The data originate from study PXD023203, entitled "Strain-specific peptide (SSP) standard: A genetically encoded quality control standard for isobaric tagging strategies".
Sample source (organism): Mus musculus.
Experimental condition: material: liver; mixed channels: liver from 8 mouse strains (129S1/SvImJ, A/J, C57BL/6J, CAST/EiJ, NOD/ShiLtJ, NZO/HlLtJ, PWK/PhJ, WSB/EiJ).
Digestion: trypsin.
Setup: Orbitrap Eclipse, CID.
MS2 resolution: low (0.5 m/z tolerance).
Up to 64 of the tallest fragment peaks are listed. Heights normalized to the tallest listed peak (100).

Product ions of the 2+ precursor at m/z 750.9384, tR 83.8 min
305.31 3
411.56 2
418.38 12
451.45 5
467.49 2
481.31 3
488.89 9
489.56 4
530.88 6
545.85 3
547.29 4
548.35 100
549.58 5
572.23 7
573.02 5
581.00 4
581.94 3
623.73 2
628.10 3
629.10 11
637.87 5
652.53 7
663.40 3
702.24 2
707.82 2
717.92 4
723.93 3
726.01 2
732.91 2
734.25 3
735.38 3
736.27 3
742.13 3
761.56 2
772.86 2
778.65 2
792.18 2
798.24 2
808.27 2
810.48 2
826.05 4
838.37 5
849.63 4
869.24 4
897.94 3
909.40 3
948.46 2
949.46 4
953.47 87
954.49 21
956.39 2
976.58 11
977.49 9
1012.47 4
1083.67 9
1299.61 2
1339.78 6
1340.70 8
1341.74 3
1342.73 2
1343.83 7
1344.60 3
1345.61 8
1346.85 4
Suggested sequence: [TMTpro]-IAYWDPK[TMTpro]
ID confidence: 99%
Explained intensity: 55%
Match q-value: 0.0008
From protein: Alpha-tocopherol transfer protein (Ttpa, Q8BWP5)
Protein positions: 119-125
Organism: Mus musculus
Observed mass: 1499.862 Da
Order taken from the database: none
Ions assigned: 418.38 = b1 | 451.45 = y1 | 489.56 = b2 | 548.35 = y2 | 652.53 = b3 | 663.40 = y3 | 849.63 = y4 | 953.47 = b5 | 954.49 = b5 iso1 | 1083.67 = y6